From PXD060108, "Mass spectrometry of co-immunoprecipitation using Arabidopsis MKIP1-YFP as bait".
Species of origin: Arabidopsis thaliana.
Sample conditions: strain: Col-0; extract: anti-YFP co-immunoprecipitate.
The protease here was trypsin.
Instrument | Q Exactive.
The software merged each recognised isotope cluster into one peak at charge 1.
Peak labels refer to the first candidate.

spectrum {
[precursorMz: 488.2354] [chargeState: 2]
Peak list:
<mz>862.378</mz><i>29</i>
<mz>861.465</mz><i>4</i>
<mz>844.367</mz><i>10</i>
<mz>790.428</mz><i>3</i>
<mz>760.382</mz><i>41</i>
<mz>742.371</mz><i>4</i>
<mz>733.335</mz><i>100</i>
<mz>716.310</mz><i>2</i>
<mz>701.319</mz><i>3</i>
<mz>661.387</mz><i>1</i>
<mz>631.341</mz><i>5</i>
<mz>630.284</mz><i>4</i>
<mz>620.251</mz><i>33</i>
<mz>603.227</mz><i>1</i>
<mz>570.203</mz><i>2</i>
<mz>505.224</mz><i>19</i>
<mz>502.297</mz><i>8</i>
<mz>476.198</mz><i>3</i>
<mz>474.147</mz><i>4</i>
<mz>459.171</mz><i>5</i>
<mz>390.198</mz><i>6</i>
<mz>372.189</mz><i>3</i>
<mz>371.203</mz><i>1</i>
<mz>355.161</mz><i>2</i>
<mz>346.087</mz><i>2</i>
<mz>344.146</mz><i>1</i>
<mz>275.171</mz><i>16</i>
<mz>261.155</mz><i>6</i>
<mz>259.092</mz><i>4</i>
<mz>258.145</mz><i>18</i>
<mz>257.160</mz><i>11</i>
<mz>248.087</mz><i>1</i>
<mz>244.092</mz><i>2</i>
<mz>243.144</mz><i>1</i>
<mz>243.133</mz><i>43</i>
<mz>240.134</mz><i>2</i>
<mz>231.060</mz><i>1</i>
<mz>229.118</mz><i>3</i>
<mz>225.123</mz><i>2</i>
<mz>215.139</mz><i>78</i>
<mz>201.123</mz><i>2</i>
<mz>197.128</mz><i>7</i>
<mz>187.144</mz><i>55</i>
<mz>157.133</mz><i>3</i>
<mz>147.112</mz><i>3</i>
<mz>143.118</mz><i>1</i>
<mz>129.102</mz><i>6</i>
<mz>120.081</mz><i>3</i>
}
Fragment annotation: y1+ = 147.11, y2+ = 275.17, y3+ = 390.20, y4+ = 505.22, y5+ = 620.25, y6+ = 733.34, y7+ = 862.38, b2+ = 243.13, y1-H2O+ = 129.10, y2-H2O+ = 257.16, y2-NH3+ = 258.15, y3-H2O+ = 372.19, y5-NH3+ = 603.23, y6-NH3+ = 716.31, y7-H2O+ = 844.37, b2-H2O+ = 225.12, a2+ = 215.14, int ID-CO = 201.12, int ID = 229.12, int DD = 231.06, int DQ = 244.09, int IDD = 344.15, int DDD = 346.09, int IDDD = 459.17, int DDDQ = 474.15
Peptide candidates:
1. LEIDDDQK (very strong)
Molecular formula: C40H66N10O18
Monoisotopic mass: 974.4557 Da
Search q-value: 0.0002
Observed mass: 974.456 Da
Residues the ladder does not order: none